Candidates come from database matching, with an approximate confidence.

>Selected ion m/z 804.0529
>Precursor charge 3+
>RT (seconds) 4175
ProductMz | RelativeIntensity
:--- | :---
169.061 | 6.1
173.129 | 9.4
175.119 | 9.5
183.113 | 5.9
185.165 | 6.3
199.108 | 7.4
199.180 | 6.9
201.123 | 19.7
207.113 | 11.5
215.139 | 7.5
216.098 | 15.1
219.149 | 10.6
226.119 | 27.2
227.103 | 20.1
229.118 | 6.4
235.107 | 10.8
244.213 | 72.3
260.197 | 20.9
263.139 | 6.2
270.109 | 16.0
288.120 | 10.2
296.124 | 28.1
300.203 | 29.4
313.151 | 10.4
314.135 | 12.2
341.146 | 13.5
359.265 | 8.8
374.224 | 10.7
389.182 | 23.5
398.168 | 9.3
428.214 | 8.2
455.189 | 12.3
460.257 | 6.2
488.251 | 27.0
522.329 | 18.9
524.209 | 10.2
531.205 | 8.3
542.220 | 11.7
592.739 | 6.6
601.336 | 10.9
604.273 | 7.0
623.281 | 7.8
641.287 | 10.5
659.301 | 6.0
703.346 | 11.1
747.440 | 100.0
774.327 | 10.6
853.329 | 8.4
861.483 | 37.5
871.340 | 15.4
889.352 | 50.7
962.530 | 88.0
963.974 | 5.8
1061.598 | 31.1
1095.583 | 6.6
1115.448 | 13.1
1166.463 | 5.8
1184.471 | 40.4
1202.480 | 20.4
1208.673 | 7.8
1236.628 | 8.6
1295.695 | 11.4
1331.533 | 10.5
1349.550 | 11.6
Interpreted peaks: 260.197 [y2 +IK] | 359.265 [y3 +V] | 522.329 [y4 +Y] | 747.440 [y6 +PQ] | 374.224 [y6++] | 861.483 [y7 +N] | 962.530 [y8 +T] | 1061.598 [y9 +V] | 1208.673 [y10 +F] | 1295.695 [y11 +S] | 288.120 [b3 +EGT] | 659.301 [b8] | 774.327 [b9 +D] | 889.352 [b10 +D] | 1115.448 [b12 +PE] | 1202.480 [b13 +S] | 1349.550 [b14 +F] | 169.061 [b2-H2O] | 270.109 [b3-H2O] | 341.146 [b4-H2O] | 398.168 [b5-H2O] | 455.189 [b6-H2O] | 542.220 [b7-H2O] | 641.287 [b8-H2O] | 871.340 [b10-H2O] | 1184.471 [b13-H2O] | 1331.533 [b14-H2O] | 173.129 [internal VT-CO] | 183.113 [internal VT-H2O] | 199.108 [internal PE-CO] | 201.123 [internal VT] | 207.113 [internal SF-CO] | 216.098 [internal TN] | 226.119 [internal PQ] | 227.103 [internal PE] | 235.107 [internal SF] | 263.139 [internal YV] | 296.124 [internal PES-H2O] | 313.151 [internal TNP] | 314.135 [internal PES] | 389.182 [internal PQY] | 488.251 [internal PQYV] | 601.336 [internal PQYVI]
Top hit: EGTAGGSVDDPESFVTNPQYVIK
Probability: 99%
Not ruled out: none in contention
Molecular formula: C105H160N26O39 | Mass error: +1.4 ppm | Cleavages seen: 13 of 22 | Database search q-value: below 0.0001 | Organism: Entamoeba histolytica

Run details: The biological source of the sample is Entamoeba histolytica HM-1:IMSS. Recorded for this sample: strain: HM-1:IMSS; material: trophozoites; genotype: empty vector (pEhEx-HA mock); treatment: DSP crosslinking; medium: BIS medium; extract: anti-HA co-immunoprecipitation eluate. Proteolysis: trypsin. Analysis was carried out on Orbitrap Fusion Lumos.